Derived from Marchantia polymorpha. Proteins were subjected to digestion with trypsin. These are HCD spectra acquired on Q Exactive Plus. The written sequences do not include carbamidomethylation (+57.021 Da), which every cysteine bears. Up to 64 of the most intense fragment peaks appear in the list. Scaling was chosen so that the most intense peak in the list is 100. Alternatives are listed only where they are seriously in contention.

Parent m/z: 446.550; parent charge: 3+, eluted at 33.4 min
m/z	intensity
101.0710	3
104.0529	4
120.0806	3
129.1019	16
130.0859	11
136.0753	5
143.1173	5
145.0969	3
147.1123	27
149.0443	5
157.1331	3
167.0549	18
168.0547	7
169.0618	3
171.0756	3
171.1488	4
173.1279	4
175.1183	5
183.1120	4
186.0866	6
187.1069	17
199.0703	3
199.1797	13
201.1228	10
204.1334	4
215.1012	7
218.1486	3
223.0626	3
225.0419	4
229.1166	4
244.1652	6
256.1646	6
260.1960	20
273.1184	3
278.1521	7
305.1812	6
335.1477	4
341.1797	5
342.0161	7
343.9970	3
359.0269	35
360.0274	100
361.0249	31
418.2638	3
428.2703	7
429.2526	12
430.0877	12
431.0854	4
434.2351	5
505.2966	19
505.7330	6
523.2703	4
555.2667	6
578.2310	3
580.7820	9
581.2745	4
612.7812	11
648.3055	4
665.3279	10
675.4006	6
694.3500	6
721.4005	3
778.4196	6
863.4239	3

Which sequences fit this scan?
IDVM[Oxidation]NKDEVMK [0.90]

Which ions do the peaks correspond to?
147.11  y1 +K
278.15  y2 +M
863.42  y7
505.73  y8(2+) +M[Oxidation]
555.27  y9(2+) +V
612.78  y10(2+) +D
229.12  b2 +ID
129.10  y1-18
130.09  y1-17
523.27  y9-64(2+)
580.78  y10-64(2+)
201.12  a2
104.05  Imm-M

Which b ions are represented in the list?
b2.

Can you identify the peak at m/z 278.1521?
The identity of the m/z 278.1521 peak is y2: the last 2 residues (MK), charge 1+.